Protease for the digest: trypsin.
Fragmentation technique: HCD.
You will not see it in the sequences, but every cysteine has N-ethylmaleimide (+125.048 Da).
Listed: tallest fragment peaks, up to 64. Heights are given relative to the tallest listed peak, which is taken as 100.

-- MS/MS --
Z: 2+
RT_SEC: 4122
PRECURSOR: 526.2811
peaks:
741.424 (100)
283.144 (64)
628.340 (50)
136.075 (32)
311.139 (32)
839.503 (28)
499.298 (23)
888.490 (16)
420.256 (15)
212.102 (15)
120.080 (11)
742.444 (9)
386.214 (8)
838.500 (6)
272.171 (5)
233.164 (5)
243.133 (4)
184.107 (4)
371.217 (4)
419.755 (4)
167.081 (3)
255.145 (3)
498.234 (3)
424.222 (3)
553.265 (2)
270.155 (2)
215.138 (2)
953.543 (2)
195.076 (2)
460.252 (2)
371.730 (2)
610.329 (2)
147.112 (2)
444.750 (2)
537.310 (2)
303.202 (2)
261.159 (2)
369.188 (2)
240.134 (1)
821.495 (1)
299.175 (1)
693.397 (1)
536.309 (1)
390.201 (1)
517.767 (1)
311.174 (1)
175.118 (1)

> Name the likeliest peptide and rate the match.
  YFIEINPR (highly likely, 85%)
  YFLELNPR (less likely, 10%)

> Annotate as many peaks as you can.
175.118 -> y1 | 272.171 -> y2 | 386.214 -> y3 | 499.298 -> y4 | 628.340 -> y5 | 741.424 -> y6 | 371.217 -> y6²⁺ | 888.490 -> y7 | 444.750 -> y7²⁺ | 311.139 -> b2 | 424.222 -> b3 | 553.265 -> b4 | 255.145 -> y2-NH3 | 369.188 -> y3-NH3 | 610.329 -> y5-H2O | 283.144 -> a2 | 517.767 -> p-NH3²⁺ | 184.107 -> internal-NP-CO | 212.102 -> internal-NP | 215.138 -> internal-IE-CO | 233.164 -> internal-FI-CO | 243.133 -> internal-IE | 261.159 -> internal-FI | 390.201 -> internal-FIE | 120.080 -> Imm-F | 136.075 -> Imm-Y

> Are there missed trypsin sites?
No.

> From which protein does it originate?
Pyruvate carboxylase (PYC1, Q5F1U5, Yarrowia lipolytica), residues 326 to 333 (not unique: other genes encoding it, 5).

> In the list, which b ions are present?
b2, b3 and b4.